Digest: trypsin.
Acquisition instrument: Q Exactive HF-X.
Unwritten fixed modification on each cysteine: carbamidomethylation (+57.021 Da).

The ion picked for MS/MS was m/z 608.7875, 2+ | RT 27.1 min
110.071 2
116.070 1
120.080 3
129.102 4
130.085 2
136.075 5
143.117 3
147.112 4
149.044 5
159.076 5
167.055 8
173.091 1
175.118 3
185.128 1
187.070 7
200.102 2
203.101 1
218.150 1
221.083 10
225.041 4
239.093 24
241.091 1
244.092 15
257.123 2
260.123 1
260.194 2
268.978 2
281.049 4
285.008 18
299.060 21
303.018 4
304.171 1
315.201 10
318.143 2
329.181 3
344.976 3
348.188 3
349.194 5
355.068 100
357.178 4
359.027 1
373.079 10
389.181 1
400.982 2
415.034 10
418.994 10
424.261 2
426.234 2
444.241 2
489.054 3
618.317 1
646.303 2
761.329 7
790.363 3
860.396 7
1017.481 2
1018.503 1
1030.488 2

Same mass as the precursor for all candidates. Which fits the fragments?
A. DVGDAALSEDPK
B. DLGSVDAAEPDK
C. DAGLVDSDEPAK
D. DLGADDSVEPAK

Option C.

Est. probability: 99%
Peak assignments: 147.112 = y1 +K, 218.150 = y2 +A, 315.201 = y3 +P, 444.241 = y4 +E, 646.303 = y6 +SD, 761.329 = y7 +D, 860.396 = y8 +V, 1030.488 = y10 +GL, 187.070 = b2 +DA, 244.092 = b3 +G, 357.178 = b4 +L, 129.102 = y1-18, 130.085 = y1-17, 426.234 = y4-18, 159.076 = a2, 329.181 = a4